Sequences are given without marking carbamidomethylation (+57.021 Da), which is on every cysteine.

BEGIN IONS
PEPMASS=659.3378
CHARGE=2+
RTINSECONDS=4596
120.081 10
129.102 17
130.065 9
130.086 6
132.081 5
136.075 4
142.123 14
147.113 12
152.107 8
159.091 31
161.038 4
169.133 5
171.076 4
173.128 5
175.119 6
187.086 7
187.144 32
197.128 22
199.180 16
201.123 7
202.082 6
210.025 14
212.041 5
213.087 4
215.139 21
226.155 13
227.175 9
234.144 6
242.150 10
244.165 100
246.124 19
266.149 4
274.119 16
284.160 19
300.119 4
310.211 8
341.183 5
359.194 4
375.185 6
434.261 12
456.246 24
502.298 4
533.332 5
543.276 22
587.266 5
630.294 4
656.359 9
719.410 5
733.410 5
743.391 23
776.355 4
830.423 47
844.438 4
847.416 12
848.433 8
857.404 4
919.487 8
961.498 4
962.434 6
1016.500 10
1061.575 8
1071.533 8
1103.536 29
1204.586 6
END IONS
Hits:
1. LTSWSSLSPDPK, 0.99
Modifications: none
Theoretical neutral mass: 1316.6612 Da
Explained intensity: 66%
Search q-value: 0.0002
From protein: Xylosyltransferase 2 (XYLT2, Q9H1B5)
Position in protein: 841-852
Species: Homo sapiens
Precursor neutral mass: 1316.661 Da
Order taken from the database: none
Assignments: y_1-18 129.102, y_1-17 130.086, y_1 147.113, Imm-W 159.091, int. SL-28 173.128, a_2 187.144, b_2-18 197.128, int. SL 201.123, int. PD 213.087, b_2 215.139, y_2-18 226.155, y_2 244.165, int. SW-28 246.124, int. SW 274.119, b_3-18 284.160, int. SPD 300.119, y_3-18 341.183, y_3 359.194, int. SSLS 375.185, y_4 456.246, y_5 543.276, y_6 656.359, y_7 743.391, y_8 830.423, y_9 1016.500, y_10 1103.536, y_11 1204.586

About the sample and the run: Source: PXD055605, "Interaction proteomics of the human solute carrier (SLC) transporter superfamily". Organism(s): Homo sapiens. Conditions of this sample: strain: HEK 293 Jump In T-REx; material: cells; genotype: overexpression of strep-HA-tagged SLC15A3; treatment: doxycycline induction; dose: 1 µg/mL doxycycline; time: 24 h induction; medium: high-glucose DMEM with 10% FBS; extract: StrepTactin affinity purification. Enzymatic digestion was performed using trypsin. How were the spectra acquired? On Q Exactive, using HCD.